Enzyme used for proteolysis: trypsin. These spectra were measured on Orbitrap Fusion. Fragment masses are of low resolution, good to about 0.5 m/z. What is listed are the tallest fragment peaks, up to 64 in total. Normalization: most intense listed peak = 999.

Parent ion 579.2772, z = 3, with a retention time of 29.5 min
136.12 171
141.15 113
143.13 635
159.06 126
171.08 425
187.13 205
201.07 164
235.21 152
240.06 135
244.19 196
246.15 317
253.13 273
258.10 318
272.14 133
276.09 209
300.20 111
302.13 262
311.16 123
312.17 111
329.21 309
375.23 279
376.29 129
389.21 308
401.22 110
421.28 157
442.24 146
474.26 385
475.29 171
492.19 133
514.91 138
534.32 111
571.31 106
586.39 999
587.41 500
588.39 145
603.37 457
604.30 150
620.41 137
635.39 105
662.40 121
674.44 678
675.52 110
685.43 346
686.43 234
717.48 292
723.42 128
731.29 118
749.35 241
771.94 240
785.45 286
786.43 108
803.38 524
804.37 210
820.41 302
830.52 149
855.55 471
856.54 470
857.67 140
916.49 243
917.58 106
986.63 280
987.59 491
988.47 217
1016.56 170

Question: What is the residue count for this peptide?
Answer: Residue count: 15.

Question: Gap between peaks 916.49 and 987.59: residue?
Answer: Gap: 71.10 | Match: alanine (A) | Residue mass: 71.04

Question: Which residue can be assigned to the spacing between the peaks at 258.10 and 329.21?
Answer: With a residue mass of 71.04, alanine (A) matches the gap of 71.11.

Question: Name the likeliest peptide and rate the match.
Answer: EQAYQEALEAEVEAR
Probability correct: 0.99

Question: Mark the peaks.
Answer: 136.12 imm Y; 246.15 y2; 258.10 b2; 311.16 b3-18; 329.21 b3; 375.23 y3; 474.26 y4; 492.19 b4; 603.37 y5; 604.30 y5+i; 620.41 b5; 674.44 y6; 675.52 y6+i; 731.29 b6-18; 749.35 b6; 785.45 y7-18; 786.43 y7-18+i; 803.38 y7; 804.37 y7+i; 820.41 b7; 916.49 y8; 917.58 y8+i; 987.59 y9; 988.47 y9+i

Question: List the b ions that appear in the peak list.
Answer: b2, b3, b4, b5, b6 and b7.

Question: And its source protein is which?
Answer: Trans-sialidase (Nmar_0559, A9A242), residues 284 to 298.

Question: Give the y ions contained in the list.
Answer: y2, y3, y4, y5, y6, y7, y8 and y9.

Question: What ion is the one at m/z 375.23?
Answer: Assignment for m/z 375.23: y3, i.e. the last 3 residues (EAR), charge 1+.